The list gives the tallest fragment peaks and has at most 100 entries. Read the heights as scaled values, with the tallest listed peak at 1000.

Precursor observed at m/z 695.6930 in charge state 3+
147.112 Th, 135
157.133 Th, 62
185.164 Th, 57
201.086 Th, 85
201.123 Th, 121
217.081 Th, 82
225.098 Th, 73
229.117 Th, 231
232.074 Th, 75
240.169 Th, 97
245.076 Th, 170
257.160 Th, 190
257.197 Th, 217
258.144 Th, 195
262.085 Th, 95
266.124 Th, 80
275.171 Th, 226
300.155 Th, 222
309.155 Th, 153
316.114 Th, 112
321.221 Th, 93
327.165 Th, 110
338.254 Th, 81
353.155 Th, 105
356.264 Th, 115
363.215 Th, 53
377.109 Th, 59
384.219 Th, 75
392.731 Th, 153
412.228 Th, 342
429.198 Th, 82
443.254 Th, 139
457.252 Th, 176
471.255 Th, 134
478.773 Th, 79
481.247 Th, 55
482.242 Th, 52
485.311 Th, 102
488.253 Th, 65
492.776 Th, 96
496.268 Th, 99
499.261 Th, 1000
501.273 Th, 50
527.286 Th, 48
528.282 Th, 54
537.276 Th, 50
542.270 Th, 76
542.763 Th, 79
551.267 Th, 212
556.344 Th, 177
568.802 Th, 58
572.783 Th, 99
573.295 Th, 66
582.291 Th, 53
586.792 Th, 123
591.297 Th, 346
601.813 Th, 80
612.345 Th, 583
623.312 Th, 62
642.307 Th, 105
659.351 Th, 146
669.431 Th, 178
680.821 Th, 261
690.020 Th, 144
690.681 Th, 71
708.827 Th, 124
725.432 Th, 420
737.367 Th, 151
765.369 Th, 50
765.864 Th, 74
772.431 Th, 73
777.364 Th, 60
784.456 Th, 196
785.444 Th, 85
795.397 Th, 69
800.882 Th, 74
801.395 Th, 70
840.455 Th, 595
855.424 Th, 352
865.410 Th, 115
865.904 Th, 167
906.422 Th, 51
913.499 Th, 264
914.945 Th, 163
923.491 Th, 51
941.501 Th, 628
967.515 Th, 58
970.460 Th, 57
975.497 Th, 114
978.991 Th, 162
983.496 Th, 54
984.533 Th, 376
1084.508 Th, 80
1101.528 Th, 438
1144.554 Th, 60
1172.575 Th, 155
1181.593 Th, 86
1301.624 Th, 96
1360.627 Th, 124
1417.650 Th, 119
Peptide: KKVEALDEAC[Carbamidomethyl]TDLLSHQK
Estimated probability: 0.99
Modifications: carbamidomethylation on C10 | Chemical formula: C88H149N25O31S | Calculated monoisotopic mass: 2084.0572 Da | Intensity explained: 82% | Bond coverage: 17 of 17 | Protein: Phosphorylase b kinase regulatory subunit alpha, skeletal muscle isoform (PHKA1, P46020) | Residues: 835-852 | Species: Homo sapiens | Stretches of unproven order: none
Labelled peaks:
- y4, 499.26
- y8, 941.50
- y7, 840.46
- y5, 612.35
- y9, 1101.53
- y6, 725.43
- b9, 984.53
- y3, 412.23
- b8, 913.50
- b12^2+, 680.82
- int. VE, 229.12
- y2, 275.17
- int. VEA, 300.16
- b2, 257.20
- y9^2+, 551.27
- b7, 784.46
- y2-NH3, 258.14
- y2-H2O, 257.16
- b6, 669.43
- b5, 556.34
- b8^2+, 457.25
- int. DE, 245.08
- y15^2+ isotope, 865.90
- y16^2+, 914.95
- y17^2+, 978.99
- y10, 1172.58
- b7^2+, 392.73
- b13^2+, 737.37
- prec-NH3^3+, 690.02
- int. TDLL, 443.25
- y1, 147.11
- y8^2+, 471.26
- b12, 1360.63
- y12^2+, 708.83
- y10^2+, 586.79
- int. LS, 201.12
- b3, 356.26
- y15^2+, 865.41
- int. DEA, 316.11
- y11-H2O^2+, 642.31
- int. SHQ, 353.16
- b4, 485.31
- b10^2+, 572.78
- b2-NH3, 240.17
- b9^2+, 492.78
- y11, 1301.62
- int. C[Carbamidomethyl]T, 262.09
- int. EA, 201.09
- int. TD, 217.08
- int. EALD, 429.20
- b3-H2O, 338.25
- y9-NH3, 1084.51
- int. HQ, 266.12
- y9-NH3^2+, 542.76
- y9-H2O^2+, 542.27
- int. AC[Carbamidomethyl], 232.07
- b7-NH3^2+, 384.22
- y13^2+ isotope, 765.86
- y14^2+, 800.88
- int. SH, 225.10
- y14^2+ isotope, 801.40
- b10^2+ isotope, 573.30
- b11^2+, 623.31
- b10, 1144.55
- int. C[Carbamidomethyl]TD, 377.11
- b9-NH3, 967.52
- y17-NH3^2+, 970.46
- y4-H2O, 481.25
- y6^2+, 363.22
- y4-NH3, 482.24
- y16-NH3^2+, 906.42
- y8-H2O, 923.49
- y13^2+, 765.37

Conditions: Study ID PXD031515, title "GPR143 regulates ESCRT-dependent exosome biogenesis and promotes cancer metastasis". Sample source (organism): Homo sapiens. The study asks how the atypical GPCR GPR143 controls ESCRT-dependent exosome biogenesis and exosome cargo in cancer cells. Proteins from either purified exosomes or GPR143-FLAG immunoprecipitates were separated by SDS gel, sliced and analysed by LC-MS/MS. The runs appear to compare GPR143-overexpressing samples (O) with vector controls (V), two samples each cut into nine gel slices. The experiment used Q Exactive as its mass spectrometer.